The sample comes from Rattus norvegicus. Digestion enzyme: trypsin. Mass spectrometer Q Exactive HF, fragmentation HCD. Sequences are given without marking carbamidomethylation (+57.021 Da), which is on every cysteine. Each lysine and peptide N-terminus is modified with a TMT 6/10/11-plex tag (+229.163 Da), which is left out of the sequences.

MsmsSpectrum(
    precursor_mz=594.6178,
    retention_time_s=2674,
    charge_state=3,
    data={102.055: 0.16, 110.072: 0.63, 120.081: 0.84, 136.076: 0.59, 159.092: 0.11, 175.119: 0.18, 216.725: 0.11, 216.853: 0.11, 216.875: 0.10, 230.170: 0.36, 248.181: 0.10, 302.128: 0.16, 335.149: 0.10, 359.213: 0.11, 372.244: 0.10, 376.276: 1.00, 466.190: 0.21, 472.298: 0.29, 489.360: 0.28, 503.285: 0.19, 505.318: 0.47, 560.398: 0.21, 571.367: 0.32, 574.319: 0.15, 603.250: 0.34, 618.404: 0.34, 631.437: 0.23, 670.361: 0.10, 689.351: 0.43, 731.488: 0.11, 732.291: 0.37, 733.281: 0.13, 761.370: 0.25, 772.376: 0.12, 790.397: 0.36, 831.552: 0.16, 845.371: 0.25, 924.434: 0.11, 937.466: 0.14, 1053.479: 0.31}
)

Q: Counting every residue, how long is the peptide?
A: Residues: 13.

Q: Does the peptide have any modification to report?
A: None to report.

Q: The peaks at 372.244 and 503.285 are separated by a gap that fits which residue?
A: The distance between the peaks is 131.041, which fits the residue mass of methionine (M), 131.040.

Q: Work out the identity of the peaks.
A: 175.119 (y1); 335.149 (y2); 466.190 (y3); 603.250 (y4); 302.128 (y4(2+)); 732.291 (y5); 845.371 (y6); 372.244 (b2); 503.285 (b3); 574.319 (b4); 689.351 (b5); 790.397 (b6); 937.466 (b7); 102.055 (imm E); 110.072 (imm H); 120.081 (imm F); 230.170 (cleaved tag)

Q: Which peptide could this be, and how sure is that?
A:
1) AAMADTFLEHMCR, 99%

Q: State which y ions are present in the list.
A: y1, y2, y3, y4, y5 and y6.

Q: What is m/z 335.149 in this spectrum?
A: m/z 335.149 is identified as y2, representing the last 2 residues (CR), charge 1+.

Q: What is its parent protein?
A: Pyruvate kinase PKM (Pkm, P11980), residues 20 to 32; number of other genes with the same peptide: 4.